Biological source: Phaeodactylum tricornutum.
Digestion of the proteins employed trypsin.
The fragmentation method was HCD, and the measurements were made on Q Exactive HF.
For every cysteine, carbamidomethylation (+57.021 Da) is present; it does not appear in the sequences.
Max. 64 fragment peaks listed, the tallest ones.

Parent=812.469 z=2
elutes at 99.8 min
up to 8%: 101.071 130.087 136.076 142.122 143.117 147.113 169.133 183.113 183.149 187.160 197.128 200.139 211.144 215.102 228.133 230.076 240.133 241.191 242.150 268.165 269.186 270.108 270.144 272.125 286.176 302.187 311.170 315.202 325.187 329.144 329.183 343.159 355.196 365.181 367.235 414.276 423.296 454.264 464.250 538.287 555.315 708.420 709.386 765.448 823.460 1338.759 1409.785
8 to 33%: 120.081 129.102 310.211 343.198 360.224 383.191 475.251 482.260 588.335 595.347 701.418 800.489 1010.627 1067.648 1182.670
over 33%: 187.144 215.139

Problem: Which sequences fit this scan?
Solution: TIAGVN[Deamidated]GPLVILDNVK
Conf.: high, 99%

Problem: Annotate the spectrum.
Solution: 129.102 [y1-H2O], 130.087 [y1-NH3], 147.113 [y1], 183.149 [int. PL-CO], 187.144 [a2], 197.128 [b2-H2O], 211.144 [int. PL], 215.102 [int. VN[Deamidated]], 215.139 [b2], 228.133 [int. AGV], 230.076 [int. DN], 242.150 [int. IAG], 268.165 [b3-H2O], 270.108 [int. N[Deamidated]GP], 272.125 [int. GVN[Deamidated]], 286.176 [b3], 310.211 [int. PLV], 315.202 [a4], 325.187 [b4-H2O], 329.144 [int. DNV], 343.159 [int. LDN], 343.198 [b4], 360.224 [y3], 367.235 [int. GPLV], 383.191 [int. N[Deamidated]GPL], 423.296 [int. PLVI], 475.251 [y4], 588.335 [y5], 701.418 [y6], 800.489 [y7], 1010.627 [y9], 1067.648 [y10], 1182.670 [y11], 1338.759 [y13], 1409.785 [y14]

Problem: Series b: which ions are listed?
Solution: b2, b3 and b4.

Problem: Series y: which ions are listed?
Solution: y1, y3, y4, y5, y6, y7, y9, y10, y11, y13 and y14.